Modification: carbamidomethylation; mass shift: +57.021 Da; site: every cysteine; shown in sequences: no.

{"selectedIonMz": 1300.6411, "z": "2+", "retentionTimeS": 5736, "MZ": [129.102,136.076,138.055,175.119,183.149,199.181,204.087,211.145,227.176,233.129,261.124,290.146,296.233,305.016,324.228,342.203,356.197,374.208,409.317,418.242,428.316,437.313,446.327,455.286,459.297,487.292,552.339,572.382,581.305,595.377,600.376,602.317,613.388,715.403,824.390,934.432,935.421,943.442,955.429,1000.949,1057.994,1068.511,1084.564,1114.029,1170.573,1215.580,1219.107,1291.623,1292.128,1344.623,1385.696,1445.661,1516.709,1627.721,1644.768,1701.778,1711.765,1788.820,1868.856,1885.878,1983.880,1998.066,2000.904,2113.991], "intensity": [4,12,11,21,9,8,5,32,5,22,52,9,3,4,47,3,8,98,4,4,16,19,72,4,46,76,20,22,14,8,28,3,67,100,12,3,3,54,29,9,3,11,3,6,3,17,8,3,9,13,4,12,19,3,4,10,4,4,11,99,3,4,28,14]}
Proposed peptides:
- YPLIIDPSGQATEFIMNEYKDR | 99%
Mods: none; Molecular formula: C117H178N28O37S; Backbone bonds with an ion: 20 of 21; Taxon: Homo sapiens; Neutral mass: 2599.268 Da; Order not fixed by the main ion series: N17-E18
Interpreted peaks:
715.403 b6
1885.878 y16
374.208 b3
487.292 b4
943.442 y16(2+)
261.124 b2
324.228 internal PLI
459.297 a4
211.145 internal PL
955.429 y7
600.376 b5
2000.904 y17
233.129 a2
572.382 a5
175.119 y1
552.339 internal PLIID
437.313 internal PLII
1516.709 y12
1215.580 y9
2113.991 y18
581.305 y4
1344.623 y10
824.390 y6
136.076 imm. Y
1445.661 y11
1068.511 y8
1868.856 y16-NH3
1701.778 y14
1292.128 precursor-NH3(2+)
290.146 y2
1000.949 y17(2+)
183.149 internal PL-CO
1219.107 y21(2+)
356.197 b3-H2O
199.181 internal LI-CO
1114.029 y19(2+)
227.176 internal LI
1788.820 y15
418.242 y3
455.286 internal LIID
1644.768 y13
1385.696 b13
1084.564 b10
342.203 internal IID
934.432 y16-H2O(2+)
1983.880 y17-NH3
1170.573 y20(2+)
1291.623 precursor-H2O(2+)

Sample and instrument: The sample comes from Homo sapiens. Sample details: material: kidney tissue; method: LC-MS/MS, Q Exactive HF. Proteins were subjected to digestion with trypsin. Fragmentation type: HCD.